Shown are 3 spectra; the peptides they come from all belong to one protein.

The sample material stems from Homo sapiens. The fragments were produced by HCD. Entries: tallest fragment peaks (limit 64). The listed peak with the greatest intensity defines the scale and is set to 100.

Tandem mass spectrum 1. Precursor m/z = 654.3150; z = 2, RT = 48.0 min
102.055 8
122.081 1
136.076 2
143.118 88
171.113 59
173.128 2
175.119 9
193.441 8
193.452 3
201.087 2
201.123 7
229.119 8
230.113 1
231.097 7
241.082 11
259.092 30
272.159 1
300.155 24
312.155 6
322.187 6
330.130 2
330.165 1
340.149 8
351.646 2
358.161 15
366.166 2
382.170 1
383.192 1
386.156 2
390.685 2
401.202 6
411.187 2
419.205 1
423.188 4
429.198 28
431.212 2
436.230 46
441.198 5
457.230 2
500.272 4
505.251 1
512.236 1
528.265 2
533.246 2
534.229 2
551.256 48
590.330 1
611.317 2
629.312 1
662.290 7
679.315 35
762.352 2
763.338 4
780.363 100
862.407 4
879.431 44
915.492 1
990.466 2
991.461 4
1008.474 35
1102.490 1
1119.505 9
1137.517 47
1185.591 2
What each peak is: 175.119 y1; 322.187 y2; 436.230 y3; 551.256 y4; 679.315 y5; 780.363 y6; 390.685 y6++; 879.431 y7; 1008.474 y8; 1137.517 y9; 171.113 b2; 300.155 b3; 429.198 b4; 528.265 b5; 629.312 b6; 419.205 y3-NH3; 533.246 y4-H2O; 534.229 y4-NH3; 662.290 y5-NH3; 762.352 y6-H2O; 763.338 y6-NH3; 382.170 y6-NH3++; 862.407 y7-NH3; 431.212 y7-H2O++; 990.466 y8-H2O; 1119.505 y9-H2O; 411.187 b4-H2O; 143.118 a2; 272.159 a3; 401.202 a4; 500.272 a5; 173.128 int. VT-CO; 201.123 int. VT; 229.119 int. VE; 230.113 int. TQ; 231.097 int. EE-CO; 241.082 int. EE-H2O; 259.092 int. EE; 312.155 int. EVT-H2O; 330.165 int. EVT; 340.149 int. VEE-H2O; 358.161 int. VEE; 457.230 int. VEEV; 102.055 imm. E
Best candidate: AVEEVTQN(+0.98)NFR 99%

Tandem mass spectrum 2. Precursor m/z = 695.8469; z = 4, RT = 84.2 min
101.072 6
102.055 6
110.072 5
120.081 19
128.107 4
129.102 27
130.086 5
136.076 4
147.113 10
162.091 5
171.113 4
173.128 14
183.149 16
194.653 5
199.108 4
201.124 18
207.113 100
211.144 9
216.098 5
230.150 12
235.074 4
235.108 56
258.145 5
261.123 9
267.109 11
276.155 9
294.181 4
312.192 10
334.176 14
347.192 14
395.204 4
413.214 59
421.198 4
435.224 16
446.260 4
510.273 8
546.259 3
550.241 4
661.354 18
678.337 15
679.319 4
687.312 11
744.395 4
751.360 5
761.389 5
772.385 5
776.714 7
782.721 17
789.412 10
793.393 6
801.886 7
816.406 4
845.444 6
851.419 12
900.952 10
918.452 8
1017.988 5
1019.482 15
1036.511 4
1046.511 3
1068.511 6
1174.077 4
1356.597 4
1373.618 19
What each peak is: 147.113 y1; 276.155 y2; 347.192 y3; 446.260 y4; 661.354 y6; 789.412 y7; 395.204 y7++; 918.452 y8; 1046.511 y9; 1373.618 y12; 687.312 y12++; 751.360 y13++; 801.886 y14++; 851.419 y15++; 900.952 y16++; 1017.988 y18++; 1068.511 y19++; 782.721 y21+++; 816.406 y22+++; 235.108 b2; 334.176 b3; 435.224 b4; 129.102 y1-H2O; 130.086 y1-NH3; 258.145 y2-H2O; 772.385 y7-NH3; 1356.597 y12-NH3; 1036.511 y19-CH4SO++; 744.395 b14-NH3++; 207.113 a2; 171.113 int. VA; 173.128 int. VT-CO; 183.149 int. PL-CO; 199.108 int. TP; 201.124 int. VT; 211.144 int. PL; 216.098 int. QS; 230.150 int. TK; 235.074 int. SM(+15.99); 294.181 int. TPL-H2O; 312.192 int. TPL; 546.259 int. PLTSM(+15.99); 101.072 imm. Q; 102.055 imm. E; 120.081 imm. F
Best candidate: SFVTPLTSM(+15.99)VVTKPDDQEQSQVAEK 99%

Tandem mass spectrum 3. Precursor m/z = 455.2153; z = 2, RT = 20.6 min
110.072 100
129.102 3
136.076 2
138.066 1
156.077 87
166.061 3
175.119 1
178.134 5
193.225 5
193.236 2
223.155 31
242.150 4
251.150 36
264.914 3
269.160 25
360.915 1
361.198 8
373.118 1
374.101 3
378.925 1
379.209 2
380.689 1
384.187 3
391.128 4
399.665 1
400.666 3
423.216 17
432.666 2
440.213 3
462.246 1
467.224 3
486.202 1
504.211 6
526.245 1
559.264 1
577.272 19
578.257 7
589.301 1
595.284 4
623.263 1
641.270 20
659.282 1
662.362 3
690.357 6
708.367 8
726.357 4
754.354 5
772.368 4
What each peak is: 156.077 y1; 269.160 y2; 384.187 y3; 659.282 y5; 772.368 y6; 251.150 b2; 379.209 b3; 526.245 b4; 641.270 b5; 754.354 b6; 138.066 y1-H2O; 467.224 y4-CH4SO; 595.284 y5-CH4SO; 708.367 y6-CH4SO; 361.198 b3-H2O; 462.246 b4-CH4SO; 577.272 b5-CH4SO; 623.263 b5-H2O; 690.357 b6-CH4SO; 223.155 a2; 726.357 a6; 423.216 precursor-CH4SO++; 242.150 int. LQ; 391.128 int. QM(+15.99)D; 504.211 int. LQM(+15.99)D; 110.072 imm. H
Best candidate: HLQM(+15.99)DIH 99%

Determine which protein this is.
Inter-alpha-trypsin inhibitor heavy chain H4 (ITIH4, Q14624).

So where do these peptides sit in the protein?
HLQMDIH (171-177), AVEEVTQNNFR (473-483), SFVTPLTSMVVTKPDDQEQSQVAEK (583-607).

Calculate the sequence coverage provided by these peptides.
The protein has 930 residues and they cover 43 of them (5%).